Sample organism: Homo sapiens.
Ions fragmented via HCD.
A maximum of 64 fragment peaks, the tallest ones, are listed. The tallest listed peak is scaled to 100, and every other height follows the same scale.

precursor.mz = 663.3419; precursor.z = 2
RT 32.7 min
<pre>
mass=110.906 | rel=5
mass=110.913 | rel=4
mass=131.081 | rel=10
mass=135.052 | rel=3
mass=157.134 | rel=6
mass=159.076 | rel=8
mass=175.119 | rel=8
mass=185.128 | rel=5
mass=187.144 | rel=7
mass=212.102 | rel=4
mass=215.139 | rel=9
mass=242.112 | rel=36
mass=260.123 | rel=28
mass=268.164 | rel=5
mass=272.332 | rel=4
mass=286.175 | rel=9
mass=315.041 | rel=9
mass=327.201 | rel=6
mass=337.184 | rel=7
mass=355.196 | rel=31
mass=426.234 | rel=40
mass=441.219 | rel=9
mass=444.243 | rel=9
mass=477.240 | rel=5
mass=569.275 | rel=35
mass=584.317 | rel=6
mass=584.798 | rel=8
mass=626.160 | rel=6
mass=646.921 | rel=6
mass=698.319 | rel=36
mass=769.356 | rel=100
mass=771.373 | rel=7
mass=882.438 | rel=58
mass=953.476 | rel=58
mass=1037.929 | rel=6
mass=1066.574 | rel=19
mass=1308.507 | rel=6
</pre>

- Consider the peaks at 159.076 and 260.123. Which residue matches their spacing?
  Gap of 101.047 observed, consistent with residue mass 101.048 for threonine (T).

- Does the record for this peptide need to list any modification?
  No.

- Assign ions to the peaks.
  - a2, 131.081
- int(LA-28), 157.134
- b2, 159.076
- y1, 175.119
- int(LA), 185.128
- int(TL-28), 187.144
- int(TL), 215.139
- b3-18, 242.112
- b3, 260.123
- int(ATL-18), 268.164
- int(ATL), 286.175
- b4-18, 355.196
- b5-18, 426.234
- y3, 441.219
- b5, 444.243
- y8^2+, 477.240
- y4, 569.275
- y5, 698.319
- y6, 769.356
- y7, 882.438
- y8, 953.476

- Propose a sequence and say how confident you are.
  SATLAIAEQHER (prob. 0.99)

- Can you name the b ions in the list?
  b2, b3 and b5.

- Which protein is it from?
  Docking protein 6 (DOK6, Q6PKX4), residues 225 to 236.

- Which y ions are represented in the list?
  y1, y3, y4, y5, y6, y7 and y8.

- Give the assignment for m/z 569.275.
  m/z 569.275 is y4: the last 4 residues (QHER), charge 1+.